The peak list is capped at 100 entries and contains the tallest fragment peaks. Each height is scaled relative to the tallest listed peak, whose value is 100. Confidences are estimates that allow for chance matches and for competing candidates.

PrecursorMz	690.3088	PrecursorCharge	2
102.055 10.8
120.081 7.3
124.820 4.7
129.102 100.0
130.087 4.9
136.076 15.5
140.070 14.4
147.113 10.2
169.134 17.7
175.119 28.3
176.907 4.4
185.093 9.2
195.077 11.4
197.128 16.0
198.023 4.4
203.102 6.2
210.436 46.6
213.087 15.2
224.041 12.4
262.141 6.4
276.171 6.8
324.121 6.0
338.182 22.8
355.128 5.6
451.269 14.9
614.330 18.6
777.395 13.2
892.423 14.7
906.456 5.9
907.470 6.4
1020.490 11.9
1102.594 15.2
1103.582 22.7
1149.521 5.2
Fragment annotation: 175.119: y1 | 338.182: y2 | 614.330: y4 | 136.076: imm Y | 213.087: b2-H2O | 451.269: y3 | 892.423: y6 | 777.395: y5 | 1020.490: y7 | 102.055: a1 | 203.102: a2 | 1149.521: y8
Best hit: ETEQDYYLYR (near certain, 99%)
Mods: none
Formula: C62H86N14O22
Calculated monoisotopic mass: 1378.6041 Da
Precursor mass error: -0.8 ppm
Matched intensity: 34%
Cleavages seen: 8 of 9
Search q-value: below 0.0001
Taxon: Bacillus subtilis
Precursor neutral mass: 1378.603 Da
Order taken from the database: E1-T2

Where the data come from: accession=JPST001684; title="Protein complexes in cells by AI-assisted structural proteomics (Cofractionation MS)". The sample was obtained from Bacillus subtilis subsp. subtilis str. 168. Conditions of this sample: strain: 168. The sample was digested using trypsin. The experiment used Q Exactive as its mass spectrometer.